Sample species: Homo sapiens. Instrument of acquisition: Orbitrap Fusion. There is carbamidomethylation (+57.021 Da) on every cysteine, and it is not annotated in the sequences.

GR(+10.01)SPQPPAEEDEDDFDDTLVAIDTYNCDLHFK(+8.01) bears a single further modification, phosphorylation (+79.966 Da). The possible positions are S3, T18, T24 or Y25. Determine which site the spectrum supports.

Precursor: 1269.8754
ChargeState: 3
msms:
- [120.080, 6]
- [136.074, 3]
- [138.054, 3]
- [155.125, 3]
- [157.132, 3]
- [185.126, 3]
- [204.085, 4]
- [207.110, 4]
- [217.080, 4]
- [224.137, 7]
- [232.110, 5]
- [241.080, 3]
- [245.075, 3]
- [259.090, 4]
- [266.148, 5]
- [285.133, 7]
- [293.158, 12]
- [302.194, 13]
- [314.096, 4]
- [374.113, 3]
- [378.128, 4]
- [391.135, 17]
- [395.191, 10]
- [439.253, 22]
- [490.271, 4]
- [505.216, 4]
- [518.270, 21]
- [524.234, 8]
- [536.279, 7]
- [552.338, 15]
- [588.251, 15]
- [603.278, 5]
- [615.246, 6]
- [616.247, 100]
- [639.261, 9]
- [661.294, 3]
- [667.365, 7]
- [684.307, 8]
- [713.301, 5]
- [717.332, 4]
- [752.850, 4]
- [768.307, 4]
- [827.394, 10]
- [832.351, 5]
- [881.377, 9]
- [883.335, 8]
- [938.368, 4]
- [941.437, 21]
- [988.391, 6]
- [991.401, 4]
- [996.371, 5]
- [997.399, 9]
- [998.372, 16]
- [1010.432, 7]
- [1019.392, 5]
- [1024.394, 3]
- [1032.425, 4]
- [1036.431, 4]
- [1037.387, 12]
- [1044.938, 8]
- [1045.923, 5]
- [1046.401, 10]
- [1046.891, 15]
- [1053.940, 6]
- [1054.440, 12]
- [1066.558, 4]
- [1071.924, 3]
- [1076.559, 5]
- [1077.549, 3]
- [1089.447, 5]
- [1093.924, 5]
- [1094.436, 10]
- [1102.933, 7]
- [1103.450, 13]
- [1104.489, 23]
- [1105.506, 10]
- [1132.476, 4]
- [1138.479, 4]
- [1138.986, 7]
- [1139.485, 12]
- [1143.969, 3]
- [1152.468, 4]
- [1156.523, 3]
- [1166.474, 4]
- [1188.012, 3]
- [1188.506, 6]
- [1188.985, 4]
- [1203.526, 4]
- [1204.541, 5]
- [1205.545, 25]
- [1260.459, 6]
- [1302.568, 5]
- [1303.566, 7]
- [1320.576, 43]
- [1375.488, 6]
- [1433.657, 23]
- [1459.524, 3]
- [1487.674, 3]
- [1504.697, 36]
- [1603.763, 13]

The modification is assigned to S3: GR(+10.01)S(+79.97)PQPPAEEDEDDFDDTLVAIDTYNCDLHFK(+8.01). For b3 at 391.135, b5 at 616.247 and b10 at 1139.485, S3 gives a match and placement on T18 gives none. There is a fit between b5 at 616.247, y10 at 1320.576 and y12 at 1504.697 and S3, and none between b5 at 616.247, y10 at 1320.576 and y12 at 1504.697 and T24. The signal assigned to b5 at 616.247, y10 at 1320.576 and y12 at 1504.697 is compatible with S3 and not with Y25.

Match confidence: secure, 99%
Fragment assignments: 155.125: y1 +K(+8.01), 302.194: y2 +F, 439.253: y3 +H, 552.338: y4 +L, 667.365: y5 +D, 827.394: y6 +C, 941.437: y7 +N, 1104.489: y8 +Y, 1205.545: y9 +T, 603.278: y9++, 1320.576: y10 +D, 1433.657: y11 +I, 717.332: y11++, 1504.697: y12 +A, 752.850: y12++, 1603.763: y13 +V, 224.137: b2 +GR(+10.01), 391.135: b3 +S(+79.97), 616.247: b5 +PQ, 713.301: b6 +P, 1010.432: b9 +PAE, 1139.485: b10 +E, 1102.933: b19++, 1152.468: b20++ +V, 1302.568: y10-H2O, 1487.674: y12-NH3, 207.110: b2-NH3, 293.158: b3-H3PO4, 374.113: b3-NH3, 518.270: b5-H3PO4, 1156.523: b11-H3PO4, 997.399: b18-H3PO4++, 1037.387: b18-H2O++, 1053.940: b19-H3PO4++, 1093.924: b19-H2O++, 1138.986: b21-H3PO4++, 588.251: a5, 157.132: AI-CO internal, 185.126: AI internal, 217.080: DT internal, 241.080: EE-H2O internal, 245.075: ED internal, 259.090: EE internal, 266.148: PPA internal, 285.133: HF internal, 378.128: DDF internal, 395.191: PPAE internal, 524.234: PPAEE internal, 639.261: PPAEED internal, 120.080: imm F, 136.074: imm Y, 1054.440: b19-H3PO4++ 13C, 1094.436: b19-H2O++ 13C, 1103.450: b19++ 13C, 1105.506: y8 13C, 1303.566: y10-H2O 13C